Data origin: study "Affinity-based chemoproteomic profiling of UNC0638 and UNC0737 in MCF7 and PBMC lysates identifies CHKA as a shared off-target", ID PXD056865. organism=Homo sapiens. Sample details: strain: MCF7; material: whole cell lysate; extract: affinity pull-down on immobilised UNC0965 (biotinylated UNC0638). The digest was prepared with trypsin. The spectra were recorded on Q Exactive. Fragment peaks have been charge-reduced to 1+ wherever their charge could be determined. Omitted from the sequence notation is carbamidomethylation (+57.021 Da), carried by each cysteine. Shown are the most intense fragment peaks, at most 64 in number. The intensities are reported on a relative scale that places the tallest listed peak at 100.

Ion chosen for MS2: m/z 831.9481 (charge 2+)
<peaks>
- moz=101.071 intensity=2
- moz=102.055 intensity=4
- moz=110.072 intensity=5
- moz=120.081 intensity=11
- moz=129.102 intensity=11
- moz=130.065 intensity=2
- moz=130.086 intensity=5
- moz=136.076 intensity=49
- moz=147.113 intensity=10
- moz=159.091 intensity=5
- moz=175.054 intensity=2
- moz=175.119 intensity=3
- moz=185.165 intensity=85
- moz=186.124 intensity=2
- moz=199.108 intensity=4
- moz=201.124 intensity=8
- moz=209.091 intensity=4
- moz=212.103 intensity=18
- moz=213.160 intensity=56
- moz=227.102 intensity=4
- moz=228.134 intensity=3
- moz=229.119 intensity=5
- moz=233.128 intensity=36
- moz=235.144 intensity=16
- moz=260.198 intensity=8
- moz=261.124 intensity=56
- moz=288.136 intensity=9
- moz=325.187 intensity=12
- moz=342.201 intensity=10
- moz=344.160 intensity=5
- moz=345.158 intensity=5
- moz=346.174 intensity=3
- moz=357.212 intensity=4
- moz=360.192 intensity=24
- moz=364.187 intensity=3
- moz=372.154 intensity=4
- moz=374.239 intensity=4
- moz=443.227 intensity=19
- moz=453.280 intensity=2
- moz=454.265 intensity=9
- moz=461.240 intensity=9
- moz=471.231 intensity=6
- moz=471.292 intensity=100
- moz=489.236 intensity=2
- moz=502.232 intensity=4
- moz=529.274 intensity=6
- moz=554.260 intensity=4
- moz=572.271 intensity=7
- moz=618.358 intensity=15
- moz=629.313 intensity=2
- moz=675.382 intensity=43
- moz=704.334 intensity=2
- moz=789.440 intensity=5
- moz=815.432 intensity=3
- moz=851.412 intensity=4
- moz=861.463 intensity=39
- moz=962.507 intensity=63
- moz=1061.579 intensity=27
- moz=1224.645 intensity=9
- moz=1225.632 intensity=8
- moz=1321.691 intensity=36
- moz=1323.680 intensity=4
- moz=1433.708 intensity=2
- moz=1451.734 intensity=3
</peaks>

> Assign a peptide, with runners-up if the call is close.
* IVEPYVTWGFPNLK [confident, 99%]

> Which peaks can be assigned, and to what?
471.292 [y4], 185.165 [a2], 962.507 [y8], 213.160 [b2], 261.124 [int(PY)], 136.076 [imm(Y)], 675.382 [y6], 861.463 [y7], 233.128 [int(PY-CO)], 1321.691 [y11], 1061.579 [y9], 360.192 [int(PYV)], 212.103 [int(PN)], 618.358 [y5], 325.187 [int(PNL)], 129.102 [y1-H2O], 120.081 [imm(F)], 147.113 [y1], 342.201 [b3], 461.240 [int(PYVT)], 454.265 [y4-NH3], 1224.645 [y10], 288.136 [int(TW)], 201.124 [int(VT)], 260.198 [y2], 159.091 [imm(W)], 229.119 [int(VE)], 345.158 [int(TWG)], 130.086 [y1-NH3], 102.055 [imm(E)], 374.239 [y3], 227.102 [int(EP)], 209.091 [int(EP-H2O)], 199.108 [int(EP-CO)], 357.212 [y3-NH3], 364.187 [int(YVT)], 228.134 [int(NL)], 346.174 [int(YVT-H2O)], 453.280 [y4-H2O], 1433.708 [y12-NH3], 489.236 [int(VEPY)]

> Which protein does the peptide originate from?
Ribosomal protein uL30-like (RPL7L1, Q6DKI1), residues 142 to 155.

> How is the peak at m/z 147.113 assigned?
The signal at m/z 147.113 is annotated y1: the last residue (K), charge 1+.

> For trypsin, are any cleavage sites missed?
Missed cleavages: none.